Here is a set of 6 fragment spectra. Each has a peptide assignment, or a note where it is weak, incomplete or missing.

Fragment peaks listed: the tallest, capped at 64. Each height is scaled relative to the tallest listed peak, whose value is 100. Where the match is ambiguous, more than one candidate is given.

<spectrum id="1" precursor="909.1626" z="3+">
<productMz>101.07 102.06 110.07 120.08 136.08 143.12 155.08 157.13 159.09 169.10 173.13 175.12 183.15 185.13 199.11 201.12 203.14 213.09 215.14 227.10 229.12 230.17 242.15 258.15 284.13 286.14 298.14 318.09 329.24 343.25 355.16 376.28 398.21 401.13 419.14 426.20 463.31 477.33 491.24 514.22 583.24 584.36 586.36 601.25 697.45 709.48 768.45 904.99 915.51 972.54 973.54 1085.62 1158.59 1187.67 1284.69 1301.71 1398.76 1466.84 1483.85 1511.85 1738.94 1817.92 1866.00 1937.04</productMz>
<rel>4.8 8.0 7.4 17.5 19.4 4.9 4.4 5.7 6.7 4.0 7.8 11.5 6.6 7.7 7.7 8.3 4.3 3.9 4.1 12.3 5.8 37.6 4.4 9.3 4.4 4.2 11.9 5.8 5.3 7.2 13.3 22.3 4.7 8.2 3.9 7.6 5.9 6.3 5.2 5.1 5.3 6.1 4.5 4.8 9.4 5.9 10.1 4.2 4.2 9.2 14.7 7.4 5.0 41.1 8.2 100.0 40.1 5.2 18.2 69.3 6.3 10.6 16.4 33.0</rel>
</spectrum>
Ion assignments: {"203.14": "y_2", "1187.67": "b_8", "1301.71": "b_9", "1398.76": "b_10", "1511.85": "b_11", "904.99": "b_14 2+", "1866.00": "b_15", "1937.04": "b_16", "185.13": "y_2-H2O", "1284.69": "b_9-NH3", "1483.85": "a_11", "169.10": "int(PA)", "173.13": "int(SL-CO)", "199.11": "int(PE-CO)", "201.12": "int(SL)", "227.10": "int(PE)", "229.12": "int(LD)", "242.15": "int(GAL)", "298.14": "int(PEA)", "355.16": "int(PEAG)", "426.20": "int(PEAGA)", "102.06": "imm E", "136.08": "imm Y", "230.17": "cleaved tag"}
First choice: [+229.1629]-RPALEYLDNPLPEAGALALDSSLA (good, 85%)
Share of listed intensity explained: 63% | Bonds covered: 8 of 23 | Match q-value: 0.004 | Stretches of unproven order: R1-D8, P12-A14, L17-S22, L23-A24

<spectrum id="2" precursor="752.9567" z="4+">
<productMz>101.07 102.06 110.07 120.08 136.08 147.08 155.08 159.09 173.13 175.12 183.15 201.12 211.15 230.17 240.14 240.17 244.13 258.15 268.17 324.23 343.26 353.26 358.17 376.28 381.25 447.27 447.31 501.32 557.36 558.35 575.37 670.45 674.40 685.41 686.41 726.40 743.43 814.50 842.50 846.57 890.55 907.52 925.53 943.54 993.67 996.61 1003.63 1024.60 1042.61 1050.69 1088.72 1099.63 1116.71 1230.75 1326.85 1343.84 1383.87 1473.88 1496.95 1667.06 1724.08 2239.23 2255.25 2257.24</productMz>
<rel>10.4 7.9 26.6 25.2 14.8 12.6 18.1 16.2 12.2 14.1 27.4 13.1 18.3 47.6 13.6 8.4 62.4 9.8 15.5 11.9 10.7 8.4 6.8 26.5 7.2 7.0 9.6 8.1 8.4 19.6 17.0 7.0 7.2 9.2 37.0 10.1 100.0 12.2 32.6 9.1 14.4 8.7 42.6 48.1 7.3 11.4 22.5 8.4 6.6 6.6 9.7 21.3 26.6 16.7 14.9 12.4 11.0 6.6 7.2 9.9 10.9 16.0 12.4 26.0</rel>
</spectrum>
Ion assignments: {"147.08": "y_1", "244.13": "y_2", "358.17": "y_3", "1473.88": "y_12", "343.26": "b_1", "501.32": "b_3", "558.35": "b_4", "686.41": "b_5", "743.43": "b_6", "842.50": "b_7", "943.54": "b_8", "1042.61": "b_9", "1099.63": "b_10", "726.40": "b_6-NH3", "925.53": "b_8-H2O", "1024.60": "b_9-H2O", "814.50": "a_7", "155.08": "int(GP)", "173.13": "int(VT-CO)", "183.15": "int(PI-CO)", "201.12": "int(VT)", "211.15": "int(PI)", "240.14": "int(GVT-H2O)", "258.15": "int(GVT)", "268.17": "int(GPI)", "324.23": "int(PIL)", "381.25": "int(GPIL)", "447.27": "int(PVHI)", "557.36": "int(GAAK[+229.1629])", "674.40": "int(PVHILN)", "101.07": "imm Q", "110.07": "imm H", "230.17": "cleaved tag"}
First choice: [+229.1629]-ITGGQGVTVGPILLGAAK[+229.1629]PVHILNPQ (firm, 99%)
Share of listed intensity explained: 63% | Bonds covered: 13 of 25 | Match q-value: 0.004 | Stretches of unproven order: T2-G3, P11-L14, G15-L23

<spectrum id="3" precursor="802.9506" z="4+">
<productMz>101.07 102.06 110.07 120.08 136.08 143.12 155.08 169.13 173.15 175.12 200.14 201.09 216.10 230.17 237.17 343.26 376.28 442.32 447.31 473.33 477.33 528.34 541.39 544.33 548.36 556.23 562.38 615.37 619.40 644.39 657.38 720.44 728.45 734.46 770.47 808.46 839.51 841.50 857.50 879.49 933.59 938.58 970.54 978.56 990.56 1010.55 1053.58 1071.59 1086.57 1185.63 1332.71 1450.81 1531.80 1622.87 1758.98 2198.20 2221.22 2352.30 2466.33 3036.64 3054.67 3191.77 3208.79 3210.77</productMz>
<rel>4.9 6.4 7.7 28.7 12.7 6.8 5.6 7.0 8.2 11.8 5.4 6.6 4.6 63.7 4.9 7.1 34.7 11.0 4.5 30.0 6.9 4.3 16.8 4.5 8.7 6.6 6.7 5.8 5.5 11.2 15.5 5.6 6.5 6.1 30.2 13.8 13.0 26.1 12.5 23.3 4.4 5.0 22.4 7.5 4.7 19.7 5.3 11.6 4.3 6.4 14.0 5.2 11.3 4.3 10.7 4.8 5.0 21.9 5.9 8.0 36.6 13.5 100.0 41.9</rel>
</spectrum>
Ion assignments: {"376.28": "y_1", "473.33": "y_2", "237.17": "y_2 2+", "644.39": "y_4", "1450.81": "y_12", "1622.87": "y_14", "990.56": "y_15 2+", "2352.30": "y_18", "544.33": "b_3", "615.37": "b_4", "728.45": "b_5", "857.50": "b_6", "1758.98": "b_12", "2221.22": "b_16", "2466.33": "b_19", "3208.79": "prec", "101.07": "imm Q", "102.06": "imm E", "120.08": "imm F", "230.17": "cleaved tag"}
First choice: [+229.1629]-TVNALEPFQK[+229.1629]GDILVDGTSVGNPK[+229.1629] and a sodium ion in place of a proton (+21.982 Da), position not fixed by the fragments (good, 90%)

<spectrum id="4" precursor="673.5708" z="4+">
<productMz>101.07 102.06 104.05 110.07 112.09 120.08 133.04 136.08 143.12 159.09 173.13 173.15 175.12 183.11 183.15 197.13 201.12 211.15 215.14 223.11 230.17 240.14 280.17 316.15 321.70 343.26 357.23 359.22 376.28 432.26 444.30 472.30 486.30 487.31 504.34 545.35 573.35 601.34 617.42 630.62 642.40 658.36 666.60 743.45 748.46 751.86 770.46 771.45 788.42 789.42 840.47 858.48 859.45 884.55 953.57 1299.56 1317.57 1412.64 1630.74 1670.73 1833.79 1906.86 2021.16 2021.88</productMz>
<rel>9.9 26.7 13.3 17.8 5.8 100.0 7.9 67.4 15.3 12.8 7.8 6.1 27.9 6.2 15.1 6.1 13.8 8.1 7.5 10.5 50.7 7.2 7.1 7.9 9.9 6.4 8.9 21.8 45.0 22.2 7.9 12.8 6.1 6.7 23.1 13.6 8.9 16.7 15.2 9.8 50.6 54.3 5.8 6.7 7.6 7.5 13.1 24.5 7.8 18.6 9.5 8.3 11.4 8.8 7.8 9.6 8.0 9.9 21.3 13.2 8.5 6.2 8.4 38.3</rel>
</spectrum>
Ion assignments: {"175.12": "y_1", "432.26": "y_4", "545.35": "y_5", "642.40": "y_6", "321.70": "y_6 2+", "859.45": "y_8", "1299.56": "y_12", "1412.64": "y_13", "1670.73": "y_15", "1833.79": "y_16", "359.22": "b_1", "472.30": "b_2", "601.34": "b_3", "658.36": "b_4", "771.45": "b_5", "858.48": "b_6", "1630.74": "b_12", "357.23": "y_3-H2O", "840.47": "b_6-H2O", "444.30": "a_2", "573.35": "a_3", "743.45": "a_5", "173.13": "int(LS-CO)", "183.11": "int(LS-H2O)", "183.15": "int(PI-CO)", "201.12": "int(LS)", "211.15": "int(PI)", "102.06": "imm E", "104.05": "imm M", "112.09": "imm R-NH3", "133.04": "imm C(cam)", "136.08": "imm Y", "230.17": "cleaved tag"}
First choice: [+229.1629]-EIEGLSYEEIAEAMGC[+57.0215]PIGTVR + a potassium ion in place of a proton (+37.956 Da) (site open) (good, 90%)

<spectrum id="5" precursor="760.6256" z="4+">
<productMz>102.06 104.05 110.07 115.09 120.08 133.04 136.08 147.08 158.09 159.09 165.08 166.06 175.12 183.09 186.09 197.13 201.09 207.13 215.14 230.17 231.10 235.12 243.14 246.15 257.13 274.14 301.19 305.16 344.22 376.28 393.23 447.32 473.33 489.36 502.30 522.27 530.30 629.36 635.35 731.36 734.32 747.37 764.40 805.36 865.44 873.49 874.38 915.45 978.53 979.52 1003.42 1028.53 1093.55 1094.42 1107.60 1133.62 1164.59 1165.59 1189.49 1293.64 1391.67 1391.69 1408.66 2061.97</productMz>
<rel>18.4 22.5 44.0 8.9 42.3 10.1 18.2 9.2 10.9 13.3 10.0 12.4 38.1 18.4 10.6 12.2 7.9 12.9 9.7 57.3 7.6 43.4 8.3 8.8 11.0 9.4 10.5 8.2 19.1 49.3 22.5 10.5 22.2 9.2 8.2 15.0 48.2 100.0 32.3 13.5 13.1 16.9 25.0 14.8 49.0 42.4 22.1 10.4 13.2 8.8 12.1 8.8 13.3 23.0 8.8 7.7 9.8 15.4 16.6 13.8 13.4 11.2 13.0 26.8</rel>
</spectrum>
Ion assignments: {"175.12": "y_1", "915.45": "y_8", "1028.53": "y_9", "1165.59": "y_10", "1391.69": "y_12", "734.32": "b_4", "805.36": "b_5", "1094.42": "b_7", "158.09": "y_1-NH3", "1189.49": "b_8-H2O", "102.06": "imm E", "104.05": "imm M", "110.07": "imm H", "133.04": "imm C(cam)", "230.17": "cleaved tag"}
First choice: [+229.1629]-DMEEAC[+57.0215]EIANAIAPEHLEISAENPR at M+1 (fair, 75%); [+229.1629]-DMEEAC[+57.0215]EIAN[+0.9840]AIAPEHLEISAENPR (speculative, 5%)
The 1 Da shift has two readings: isotope or deamidation.

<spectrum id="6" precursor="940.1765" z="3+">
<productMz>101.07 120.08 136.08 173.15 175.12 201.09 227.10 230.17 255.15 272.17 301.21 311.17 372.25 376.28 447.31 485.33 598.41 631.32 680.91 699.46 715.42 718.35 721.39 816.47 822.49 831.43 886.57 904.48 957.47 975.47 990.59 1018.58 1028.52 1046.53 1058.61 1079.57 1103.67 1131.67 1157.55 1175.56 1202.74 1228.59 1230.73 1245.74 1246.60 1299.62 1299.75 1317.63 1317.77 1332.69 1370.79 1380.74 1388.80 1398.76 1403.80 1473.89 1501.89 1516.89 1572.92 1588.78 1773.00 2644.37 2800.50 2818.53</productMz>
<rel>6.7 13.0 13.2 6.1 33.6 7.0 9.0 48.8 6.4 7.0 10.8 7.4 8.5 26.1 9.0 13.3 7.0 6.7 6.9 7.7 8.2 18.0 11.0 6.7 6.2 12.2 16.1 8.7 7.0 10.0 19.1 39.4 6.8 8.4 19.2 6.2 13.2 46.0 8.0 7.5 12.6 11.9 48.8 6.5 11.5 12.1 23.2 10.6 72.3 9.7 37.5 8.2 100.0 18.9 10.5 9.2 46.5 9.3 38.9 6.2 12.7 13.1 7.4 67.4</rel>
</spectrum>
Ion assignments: {"175.12": "y_1", "272.17": "y_2", "886.57": "y_7", "1058.61": "y_9", "1398.76": "y_12", "301.21": "b_1", "372.25": "b_2", "485.33": "b_3", "598.41": "b_4", "699.46": "b_5", "990.59": "b_8", "255.15": "y_2-NH3", "1380.74": "y_12-H2O", "2818.53": "prec", "101.07": "imm Q", "120.08": "imm F", "136.08": "imm Y", "230.17": "cleaved tag"}
First choice: [+229.1629]-AALLTYGAPFADQPDGDRFVVIPR (good, 90%)
Share of listed intensity explained: 29% | Bonds covered: 11 of 23 | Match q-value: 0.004 | Stretches of unproven order: Y6-A8, P9-D12, Q13-D15, G16-D17, R18-I22

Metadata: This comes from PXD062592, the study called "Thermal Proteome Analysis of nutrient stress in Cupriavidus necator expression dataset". Sample from Cupriavidus necator H16. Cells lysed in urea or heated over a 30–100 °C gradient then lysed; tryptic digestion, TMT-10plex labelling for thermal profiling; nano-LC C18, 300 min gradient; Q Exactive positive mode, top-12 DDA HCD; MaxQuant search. Enzyme: trypsin. MS instrument: Q Exactive. Fragment peaks have been charge-reduced to 1+ wherever their charge could be determined.